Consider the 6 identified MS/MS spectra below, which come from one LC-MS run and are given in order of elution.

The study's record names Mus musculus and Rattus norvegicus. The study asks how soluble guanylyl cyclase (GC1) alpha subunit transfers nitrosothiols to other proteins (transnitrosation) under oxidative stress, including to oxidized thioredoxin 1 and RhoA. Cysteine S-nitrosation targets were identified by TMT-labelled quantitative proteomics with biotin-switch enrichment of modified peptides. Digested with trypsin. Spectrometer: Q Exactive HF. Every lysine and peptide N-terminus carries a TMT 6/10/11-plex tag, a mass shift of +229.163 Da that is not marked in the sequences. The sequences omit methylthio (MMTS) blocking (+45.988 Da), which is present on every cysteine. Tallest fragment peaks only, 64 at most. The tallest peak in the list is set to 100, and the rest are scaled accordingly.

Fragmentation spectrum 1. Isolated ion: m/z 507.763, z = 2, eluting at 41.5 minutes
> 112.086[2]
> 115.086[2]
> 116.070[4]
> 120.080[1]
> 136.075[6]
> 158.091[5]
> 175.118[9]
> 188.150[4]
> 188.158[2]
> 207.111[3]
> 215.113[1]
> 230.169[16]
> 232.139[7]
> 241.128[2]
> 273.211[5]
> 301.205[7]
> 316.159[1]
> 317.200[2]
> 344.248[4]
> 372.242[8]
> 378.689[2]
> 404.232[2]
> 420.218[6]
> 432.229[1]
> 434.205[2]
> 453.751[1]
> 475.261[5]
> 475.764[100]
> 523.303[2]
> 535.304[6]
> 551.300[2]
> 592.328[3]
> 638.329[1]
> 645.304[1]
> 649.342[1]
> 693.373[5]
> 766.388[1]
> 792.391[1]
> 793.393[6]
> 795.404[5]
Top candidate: AAYGTM(ox)R - very high
Mods: oxidation on M6 | Matched intensity: 72%
Peak labels:
mz,ion
175.118,y1
301.205,b1
372.242,b2
535.304,b3
592.328,b4
693.373,b5
158.091,y1-NH3
273.211,a1
344.248,a2
475.764,p-CH4SO^2
112.086,immonium R-NH3
136.075,immonium Y
230.169,whole tag

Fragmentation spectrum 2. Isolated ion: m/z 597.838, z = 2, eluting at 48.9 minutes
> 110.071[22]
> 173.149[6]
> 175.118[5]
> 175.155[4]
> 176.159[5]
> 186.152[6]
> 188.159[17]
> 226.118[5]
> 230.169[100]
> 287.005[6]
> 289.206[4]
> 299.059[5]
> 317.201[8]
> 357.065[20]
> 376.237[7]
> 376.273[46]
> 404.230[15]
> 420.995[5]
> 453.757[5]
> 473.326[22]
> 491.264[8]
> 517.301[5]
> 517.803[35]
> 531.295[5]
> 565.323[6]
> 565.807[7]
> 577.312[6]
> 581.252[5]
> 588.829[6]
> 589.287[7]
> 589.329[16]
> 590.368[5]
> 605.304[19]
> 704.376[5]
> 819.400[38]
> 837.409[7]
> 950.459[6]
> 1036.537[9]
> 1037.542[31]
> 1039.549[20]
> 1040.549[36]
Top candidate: SSSNVDK - very high
Mods: only the fixed ones | Matched intensity: 48%
Peak labels:
mz,ion
376.273,y1
590.368,y3
317.201,b1
404.230,b2
491.264,b3
605.304,b4
704.376,b5
819.400,b6
289.206,a1
376.237,a2
577.312,a4
588.829,p-H2O^2
589.329,p-NH3^2
230.169,whole tag

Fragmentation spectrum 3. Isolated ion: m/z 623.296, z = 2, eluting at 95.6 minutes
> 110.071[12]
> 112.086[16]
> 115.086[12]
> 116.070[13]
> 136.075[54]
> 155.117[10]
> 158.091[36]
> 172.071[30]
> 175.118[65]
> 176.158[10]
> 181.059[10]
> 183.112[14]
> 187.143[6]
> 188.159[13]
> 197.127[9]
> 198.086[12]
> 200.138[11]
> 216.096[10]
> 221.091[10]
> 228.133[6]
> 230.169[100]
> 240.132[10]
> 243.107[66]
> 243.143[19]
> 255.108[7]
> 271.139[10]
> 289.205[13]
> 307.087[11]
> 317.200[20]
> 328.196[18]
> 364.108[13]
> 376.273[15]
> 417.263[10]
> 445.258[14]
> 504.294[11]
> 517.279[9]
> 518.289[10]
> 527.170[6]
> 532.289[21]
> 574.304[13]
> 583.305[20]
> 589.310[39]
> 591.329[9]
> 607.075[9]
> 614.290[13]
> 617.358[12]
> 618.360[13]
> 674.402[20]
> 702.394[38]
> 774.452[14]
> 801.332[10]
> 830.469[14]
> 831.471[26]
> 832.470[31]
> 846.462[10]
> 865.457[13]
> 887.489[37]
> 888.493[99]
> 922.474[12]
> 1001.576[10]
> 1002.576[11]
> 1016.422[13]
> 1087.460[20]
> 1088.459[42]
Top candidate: SQSGIYGCR - very high
Mods: only the fixed ones | Matched intensity: 41% | Protein's organism: Rattus norvegicus
Peak labels:
mz,ion
175.118,y1
801.332,y7
317.200,b1
445.258,b2
532.289,b3
589.310,b4
702.394,b5
865.457,b6
922.474,b7
158.091,y1-NH3
307.087,y2-NH3
364.108,y3-NH3
527.170,y4-NH3
289.205,a1
417.263,a2
504.294,a3
674.402,a5
614.290,p-H2O^2
112.086,immonium R-NH3
136.075,immonium Y
230.169,whole tag

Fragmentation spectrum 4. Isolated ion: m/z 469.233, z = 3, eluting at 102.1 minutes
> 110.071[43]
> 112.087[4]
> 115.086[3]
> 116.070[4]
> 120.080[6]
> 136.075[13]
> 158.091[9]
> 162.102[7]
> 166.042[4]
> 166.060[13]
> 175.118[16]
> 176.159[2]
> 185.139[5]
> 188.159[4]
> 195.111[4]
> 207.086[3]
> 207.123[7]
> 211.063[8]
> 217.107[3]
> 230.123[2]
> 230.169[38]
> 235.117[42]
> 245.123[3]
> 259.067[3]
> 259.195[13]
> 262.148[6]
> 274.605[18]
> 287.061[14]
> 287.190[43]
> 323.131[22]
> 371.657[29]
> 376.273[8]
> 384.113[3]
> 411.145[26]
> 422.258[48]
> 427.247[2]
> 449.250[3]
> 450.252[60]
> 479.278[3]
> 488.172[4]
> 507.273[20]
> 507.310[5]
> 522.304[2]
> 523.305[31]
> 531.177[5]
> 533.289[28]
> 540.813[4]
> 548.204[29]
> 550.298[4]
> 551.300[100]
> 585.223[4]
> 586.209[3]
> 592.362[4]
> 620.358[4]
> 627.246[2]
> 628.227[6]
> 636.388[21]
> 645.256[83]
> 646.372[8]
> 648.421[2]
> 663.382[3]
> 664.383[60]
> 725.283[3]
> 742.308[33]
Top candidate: GYTLPPHCSR - very high
Mods: only the fixed ones | Matched intensity: 86%
Peak labels:
mz,ion
175.118,y1
262.148,y2
411.145,y3
548.204,y4
274.605,y4^2
645.256,y5
323.131,y5^2
742.308,y6
371.657,y6^2
287.190,b1
450.252,b2
551.300,b3
664.383,b4
158.091,y1-NH3
245.123,y2-NH3
531.177,y4-NH3
627.246,y5-H2O
628.227,y5-NH3
725.283,y6-NH3
533.289,b3-H2O
646.372,b4-H2O
259.195,a1
422.258,a2
523.305,a3
636.388,a4
195.111,int(PP)
207.123,int(PH-CO)
235.117,int(PH)
259.067,int(HC-CO)
287.061,int(HC)
384.113,int(PHC)
110.071,immonium H
112.087,immonium R-NH3
136.075,immonium Y
230.169,whole tag

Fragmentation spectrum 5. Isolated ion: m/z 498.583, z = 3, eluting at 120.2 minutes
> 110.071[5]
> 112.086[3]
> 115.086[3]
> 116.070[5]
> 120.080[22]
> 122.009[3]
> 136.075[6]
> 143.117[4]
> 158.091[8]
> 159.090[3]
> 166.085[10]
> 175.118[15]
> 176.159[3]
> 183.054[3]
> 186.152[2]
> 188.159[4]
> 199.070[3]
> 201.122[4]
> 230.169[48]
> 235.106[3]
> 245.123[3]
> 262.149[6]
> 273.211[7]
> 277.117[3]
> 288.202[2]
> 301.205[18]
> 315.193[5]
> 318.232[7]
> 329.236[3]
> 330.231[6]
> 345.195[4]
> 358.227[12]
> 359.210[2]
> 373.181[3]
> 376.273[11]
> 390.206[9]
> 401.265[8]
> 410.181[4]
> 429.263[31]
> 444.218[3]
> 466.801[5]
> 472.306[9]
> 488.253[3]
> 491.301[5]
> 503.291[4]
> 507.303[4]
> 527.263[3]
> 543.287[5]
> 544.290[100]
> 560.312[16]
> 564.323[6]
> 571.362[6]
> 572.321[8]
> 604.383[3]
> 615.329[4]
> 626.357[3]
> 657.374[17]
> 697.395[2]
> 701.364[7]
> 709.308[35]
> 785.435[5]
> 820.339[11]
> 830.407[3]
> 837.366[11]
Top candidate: AQDIQCGLQSR - very high
Mods: only the fixed ones | Matched intensity: 64%
Peak labels:
mz,ion
175.118,y1
262.149,y2
390.206,y3
503.291,y4
560.312,y5
709.308,y6
837.366,y7
301.205,b1
429.263,b2
544.290,b3
657.374,b4
785.435,b5
158.091,y1-NH3
245.123,y2-NH3
373.181,y3-NH3
543.287,y5-NH3
820.339,y7-NH3
410.181,y7-H2O^2
527.263,b3-NH3
273.211,a1
401.265,a2
112.086,immonium R-NH3
230.169,whole tag

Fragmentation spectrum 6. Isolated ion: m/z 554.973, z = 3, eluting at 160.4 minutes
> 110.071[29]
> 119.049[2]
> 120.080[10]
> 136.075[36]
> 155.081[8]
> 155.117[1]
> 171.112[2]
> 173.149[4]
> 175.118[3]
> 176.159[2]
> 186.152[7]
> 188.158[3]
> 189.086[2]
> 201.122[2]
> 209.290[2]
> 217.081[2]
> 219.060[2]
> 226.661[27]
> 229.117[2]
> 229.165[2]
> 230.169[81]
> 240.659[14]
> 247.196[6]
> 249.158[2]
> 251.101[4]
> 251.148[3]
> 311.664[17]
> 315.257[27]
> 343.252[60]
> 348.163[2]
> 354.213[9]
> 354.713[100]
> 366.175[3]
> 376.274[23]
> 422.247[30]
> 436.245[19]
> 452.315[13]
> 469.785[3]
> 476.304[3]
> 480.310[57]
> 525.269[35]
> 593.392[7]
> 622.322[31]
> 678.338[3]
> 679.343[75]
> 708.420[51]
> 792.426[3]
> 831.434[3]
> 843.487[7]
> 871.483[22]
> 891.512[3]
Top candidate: LHLDYIGPCK - very high
Mods: only the fixed ones | Matched intensity: 84%
Peak labels:
mz,ion
376.274,y1
525.269,y2
622.322,y3
311.664,y3^2
679.343,y4
792.426,y5
343.252,b1
480.310,b2
240.659,b2^2
593.392,b3
708.420,b4
354.713,b4^2
871.483,b5
436.245,b5^2
315.257,a1
452.315,a2
843.487,a5
155.081,int(GP)
171.112,int(IG)
201.122,int(LD-CO)
229.117,int(LD)
251.148,int(HL)
366.175,int(HLD)
110.071,immonium H
136.075,immonium Y
230.169,whole tag